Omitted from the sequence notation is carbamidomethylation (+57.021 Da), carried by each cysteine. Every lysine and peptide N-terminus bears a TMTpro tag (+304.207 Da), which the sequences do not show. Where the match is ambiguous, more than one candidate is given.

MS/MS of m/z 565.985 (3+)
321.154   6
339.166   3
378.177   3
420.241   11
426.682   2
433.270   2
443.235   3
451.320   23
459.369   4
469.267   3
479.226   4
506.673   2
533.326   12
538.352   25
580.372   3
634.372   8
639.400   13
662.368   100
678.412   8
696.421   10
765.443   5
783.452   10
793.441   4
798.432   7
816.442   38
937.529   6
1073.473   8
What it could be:
1. DLEPGPSGTSK, very high, 99%
Molecular formula: C61[13C]14H124N14[15N]4O25 | Calculated mass: 1694.9336 Da | Cleavages seen: 10 of 10 | Protein: Symplekin (SYMPK, Q92797) | Residues: 374-384 | Organism: Homo sapiens | Observed mass: 1694.933 Da
Annotation: {"internal PGPS": 339.166, "b1": 420.241, "y1": 451.320, "y7 2+": 469.267, "b2": 533.326, "y2": 538.352, "a3": 634.372, "y3": 639.400, "b3": 662.368, "y4-H2O": 678.412, "y4": 696.421, "y5-H2O": 765.443, "y5": 783.452, "b5-H2O": 798.432, "b5": 816.442, "y7": 937.529}

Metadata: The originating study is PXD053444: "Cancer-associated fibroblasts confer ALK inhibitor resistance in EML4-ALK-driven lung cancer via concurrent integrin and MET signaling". The biological material was derived from Homo sapiens. Experimental condition: run type: fraction series; extract: whole proteome (no phospho-enrichment); tmt channels: vehicle (DMSO) or ALK inhibitor (AL1), monoculture or coculture with fibroblasts, 4 replicates each; fraction: 09. Proteins were subjected to digestion with trypsin. Data acquired on Q Exactive.